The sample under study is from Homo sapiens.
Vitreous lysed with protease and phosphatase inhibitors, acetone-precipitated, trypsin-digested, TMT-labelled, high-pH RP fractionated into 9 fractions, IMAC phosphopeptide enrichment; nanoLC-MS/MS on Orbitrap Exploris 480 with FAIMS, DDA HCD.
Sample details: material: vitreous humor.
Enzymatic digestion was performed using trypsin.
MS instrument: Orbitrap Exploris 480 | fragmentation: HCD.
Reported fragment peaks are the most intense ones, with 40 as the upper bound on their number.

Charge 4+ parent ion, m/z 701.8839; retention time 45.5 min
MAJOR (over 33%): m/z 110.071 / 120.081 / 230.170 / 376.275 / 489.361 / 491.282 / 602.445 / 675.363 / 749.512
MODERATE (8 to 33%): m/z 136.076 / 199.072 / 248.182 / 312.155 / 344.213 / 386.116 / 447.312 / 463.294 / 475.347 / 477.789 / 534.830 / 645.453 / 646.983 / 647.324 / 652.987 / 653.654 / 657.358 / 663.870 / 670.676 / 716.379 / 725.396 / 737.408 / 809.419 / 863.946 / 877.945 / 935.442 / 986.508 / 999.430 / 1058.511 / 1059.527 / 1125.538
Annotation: 376.275 y1, 489.361 y2, 675.363 b4, 602.445 y3, 120.081 Imm-F, 230.170 cleaved tag, 749.512 y4, 491.282 b2, 110.071 Imm-H, 809.419 b13++, 657.358 b4-H2O, 877.945 b14++, 716.379 b11++, 344.213 b1, 986.508 b7, 652.987 b16+++, 312.155 internal PVD
Likeliest peptide: [TMT6plex]-NFPSPVDAAFRQ[Deamidated]GHN[Deamidated]SVFLIK[TMT6plex]
Confidence: highly likely
Modifications: a TMT 6/10/11-plex tag on the N-terminus, deamidation on Q12, deamidation on N15 and a TMT 6/10/11-plex tag on K21
Elemental formula: C124[13C]8H200N30[15N]2O35
Share of listed intensity explained: 69%
Backbone bonds with an ion: 12 of 20
Species: Homo sapiens
Neutral mass: 2803.506 Da
Residues whose order the peaks leave open: P3-S4, P5-D7, A8-R11, Q12-G13, N15-S16